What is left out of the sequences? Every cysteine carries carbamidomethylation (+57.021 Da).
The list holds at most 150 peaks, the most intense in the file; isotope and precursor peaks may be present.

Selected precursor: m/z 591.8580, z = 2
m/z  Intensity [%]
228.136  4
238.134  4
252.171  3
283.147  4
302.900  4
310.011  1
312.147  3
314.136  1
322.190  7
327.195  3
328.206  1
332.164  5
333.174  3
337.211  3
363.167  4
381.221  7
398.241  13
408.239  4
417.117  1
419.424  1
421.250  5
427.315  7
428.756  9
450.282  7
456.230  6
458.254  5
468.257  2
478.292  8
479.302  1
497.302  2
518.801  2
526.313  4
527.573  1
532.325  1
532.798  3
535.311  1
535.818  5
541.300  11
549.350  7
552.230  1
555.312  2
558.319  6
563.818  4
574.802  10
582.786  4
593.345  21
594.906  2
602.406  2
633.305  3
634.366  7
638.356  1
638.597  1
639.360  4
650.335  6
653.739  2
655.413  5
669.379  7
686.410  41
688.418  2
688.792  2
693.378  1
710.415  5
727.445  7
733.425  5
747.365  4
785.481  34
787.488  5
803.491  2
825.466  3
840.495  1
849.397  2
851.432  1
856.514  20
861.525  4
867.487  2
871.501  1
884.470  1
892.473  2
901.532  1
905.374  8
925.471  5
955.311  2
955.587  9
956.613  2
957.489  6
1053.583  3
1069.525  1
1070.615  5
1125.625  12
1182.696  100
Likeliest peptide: INVAVHVFRK, firm
Modifications: none
Elemental formula: C55H91N17O12
Backbone bonds with an ion: 8 of 9
Source protein: Transthyretin (TTR, P02766)
Position in protein: 46-55
Species: Homo sapiens
Order not fixed by the main ion series: F8-R9
Assignments: 686.41 = y5 | 785.48 = y6 | 856.51 = y7 | 398.24 = b4 | 428.76 = y7^2 | 955.59 = y8 | 478.29 = y8^2 | 634.37 = b6 | 549.35 = y4 | 450.28 = y3 | 669.38 = y5-NH3 | 733.43 = b7 | 228.14 = b2 | 518.80 = b9^2 | 497.30 = b5 | 535.31 = y9^2 | 532.33 = y4-NH3 | 479.30 = b5-H2O

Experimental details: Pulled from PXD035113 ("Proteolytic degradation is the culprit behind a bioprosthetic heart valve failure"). The sample was prepared from Homo sapiens. The sample was digested using trypsin. Recorded on maXis.